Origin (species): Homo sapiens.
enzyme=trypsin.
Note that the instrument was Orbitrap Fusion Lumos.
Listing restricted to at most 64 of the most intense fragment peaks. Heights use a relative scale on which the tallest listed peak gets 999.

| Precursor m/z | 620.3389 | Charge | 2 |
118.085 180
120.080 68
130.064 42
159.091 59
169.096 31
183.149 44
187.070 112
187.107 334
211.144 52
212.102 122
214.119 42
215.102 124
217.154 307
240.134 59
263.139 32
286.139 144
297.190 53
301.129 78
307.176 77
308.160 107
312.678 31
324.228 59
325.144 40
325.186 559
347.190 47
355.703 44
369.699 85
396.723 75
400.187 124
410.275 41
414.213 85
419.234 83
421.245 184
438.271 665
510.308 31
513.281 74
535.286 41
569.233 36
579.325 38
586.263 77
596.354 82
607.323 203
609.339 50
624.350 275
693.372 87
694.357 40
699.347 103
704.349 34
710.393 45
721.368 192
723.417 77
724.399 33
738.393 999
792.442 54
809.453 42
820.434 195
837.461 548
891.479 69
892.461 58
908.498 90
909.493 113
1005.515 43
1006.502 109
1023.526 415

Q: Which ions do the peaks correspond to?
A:
118.09,y1
217.15,y2
212.10,b2
325.19,b3
438.27,b4
624.35,b5
738.39,b6
837.46,b7
908.50,b8
1023.53,b9
307.18,b3-H2O
308.16,b3-NH3
421.25,b4-NH3
607.32,b5-NH3
721.37,b6-NH3
820.43,b7-NH3
891.48,b8-NH3
1005.52,b9-H2O
1006.50,b9-NH3
297.19,a3
410.28,a4
596.35,a5
710.39,a6
183.15,internal PI-CO
187.07,internal AD
187.11,internal DV-CO
211.14,internal PI
214.12,internal NV
215.10,internal DV
286.14,internal VAD
301.13,internal WN
324.23,internal PIL
414.21,internal LWN
510.31,internal PILW
513.28,internal LWNV
723.42,internal PILWNV
159.09,W immonium

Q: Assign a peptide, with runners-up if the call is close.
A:
1. NPILWNVADVV 99%

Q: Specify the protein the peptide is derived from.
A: Dolichyl-diphosphooligosaccharide--protein glycosyltransferase subunit 2 (RPN2, P04844), residues 492 to 502.

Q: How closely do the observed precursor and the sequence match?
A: The expected m/z is 620.3402, making the error -2.2 ppm.

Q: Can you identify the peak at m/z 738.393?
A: The signal at m/z 738.393 is annotated b6: the first 6 residues (NPILWN), charge 1+.